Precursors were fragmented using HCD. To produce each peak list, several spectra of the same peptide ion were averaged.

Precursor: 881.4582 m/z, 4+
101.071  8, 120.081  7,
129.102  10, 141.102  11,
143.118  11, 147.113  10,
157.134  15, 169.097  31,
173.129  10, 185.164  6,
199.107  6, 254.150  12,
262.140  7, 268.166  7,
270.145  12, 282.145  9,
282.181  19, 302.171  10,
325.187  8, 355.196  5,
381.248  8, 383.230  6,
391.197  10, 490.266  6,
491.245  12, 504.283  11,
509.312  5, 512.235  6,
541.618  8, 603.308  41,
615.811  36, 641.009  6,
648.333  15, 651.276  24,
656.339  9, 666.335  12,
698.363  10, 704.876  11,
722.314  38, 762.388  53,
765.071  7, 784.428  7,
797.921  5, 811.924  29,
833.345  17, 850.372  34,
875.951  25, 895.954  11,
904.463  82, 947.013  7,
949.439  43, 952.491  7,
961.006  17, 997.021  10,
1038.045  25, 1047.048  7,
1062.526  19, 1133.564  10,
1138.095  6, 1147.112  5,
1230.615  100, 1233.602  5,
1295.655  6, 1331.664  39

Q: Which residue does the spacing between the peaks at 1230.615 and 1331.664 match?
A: Measured gap 101.049 versus residue mass 101.048: a match to threonine (T).

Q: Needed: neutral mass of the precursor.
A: 3521.804 Da, where the mass equals 4 times (m/z − 1.00728).

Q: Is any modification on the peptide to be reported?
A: Yes, this peptide carries carbamidomethylation on C29.

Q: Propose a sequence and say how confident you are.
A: ALNNKDKPEDAVLDVQGIATVTPAIVQAC[Carbamidomethyl]TQDK
Estimated confidence: 0.99
Also possible: none

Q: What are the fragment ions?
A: immonium Q = 101.071; y1-H2O = 129.102; int(PA-CO) = 141.102; y1 = 147.113; a2 = 157.134; int(PA) = 169.097; int(TP) = 199.107; y2 = 262.140; int(TPA) = 270.145; b3-NH3 = 282.145; int(PAI) = 282.181; int(TVT) = 302.171; int(KPE) = 355.196; int(PAIV) = 381.248; int(TPAI) = 383.230; y4 = 491.245; int(PAIVQ) = 509.312; int(PEDAV) = 512.235; b15 3+ = 541.618; b17 3+ = 603.308; y11 2+ = 615.811; b18 3+ = 641.009; b12 2+ = 648.333; y5 = 651.276; b6 = 656.339; y12 2+ = 666.335; b20 3+ = 698.363; b13 2+ = 704.876; y6 = 722.314; b14 2+ = 762.388; b22 3+ = 765.071; b7 = 784.428; b15 2+ = 811.924; y7-NH3 = 833.345; y7 = 850.372; b16 2+ = 875.951; b17-NH3 2+ = 895.954; b17 2+ = 904.463; y8 = 949.439; b18-NH3 2+ = 952.491; b18 2+ = 961.006; b20-H2O 2+ = 1038.045; b20 2+ = 1047.048; y9 = 1062.526; y10 = 1133.564; b22-H2O 2+ = 1138.095; b22 2+ = 1147.112; y11 = 1230.615; b12 = 1295.655; y12 = 1331.664

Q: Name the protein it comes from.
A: Acid stress chaperone HdeA (hdeA, P0AES9), residues 59 to 91.

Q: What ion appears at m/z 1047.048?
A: That peak, m/z 1047.048, is b20 2+: the first 20 residues (ALNNKDKPEDAVLDVQGIAT), charge 2+.

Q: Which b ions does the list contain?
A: b6, b7, b12, b13, b14, b15, b16, b17, b18, b20 and b22.

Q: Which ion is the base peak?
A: That peak, m/z 1230.615, is y11: the last 11 residues (PAIVQACTQDK), charge 1+.